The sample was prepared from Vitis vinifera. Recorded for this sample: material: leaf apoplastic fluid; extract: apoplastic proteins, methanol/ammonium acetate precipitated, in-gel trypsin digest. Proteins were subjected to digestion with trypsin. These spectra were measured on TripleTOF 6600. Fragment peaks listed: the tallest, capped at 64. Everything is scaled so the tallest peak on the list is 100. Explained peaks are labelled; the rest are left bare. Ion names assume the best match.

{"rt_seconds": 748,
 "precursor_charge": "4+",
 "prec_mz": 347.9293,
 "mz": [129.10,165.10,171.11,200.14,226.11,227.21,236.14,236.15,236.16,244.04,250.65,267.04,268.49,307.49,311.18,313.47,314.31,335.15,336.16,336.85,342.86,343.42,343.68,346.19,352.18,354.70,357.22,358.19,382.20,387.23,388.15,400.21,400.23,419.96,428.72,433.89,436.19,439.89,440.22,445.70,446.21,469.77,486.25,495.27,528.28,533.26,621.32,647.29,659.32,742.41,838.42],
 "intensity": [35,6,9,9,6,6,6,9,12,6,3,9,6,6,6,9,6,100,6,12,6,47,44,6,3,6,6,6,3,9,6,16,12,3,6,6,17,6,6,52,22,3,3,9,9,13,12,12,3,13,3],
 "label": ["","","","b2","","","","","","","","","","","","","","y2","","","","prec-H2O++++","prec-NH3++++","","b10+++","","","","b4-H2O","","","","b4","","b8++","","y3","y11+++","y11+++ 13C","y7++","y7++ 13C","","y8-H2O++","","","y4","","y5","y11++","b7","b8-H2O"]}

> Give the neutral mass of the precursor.
1387.688 Da, which is the difference m/z − 1.00728 multiplied by 4.

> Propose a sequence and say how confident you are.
{"AKAEVDKNPTC[Carbamidomethyl]R": "almost certain, 99%"}

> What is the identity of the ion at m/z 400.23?
What appears at m/z 400.23 is b4, namely the first 4 residues (AKAE), charge 1+.

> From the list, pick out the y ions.
y2, y3, y4, y5, y7 and y11.

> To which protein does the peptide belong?
Peroxidase (VitviT2T_010913, A0ABY9C964), residues 111 to 122 (not unique: other genes encoding it, 1).

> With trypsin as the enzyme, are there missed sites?
2 left uncut: after K2 and K7.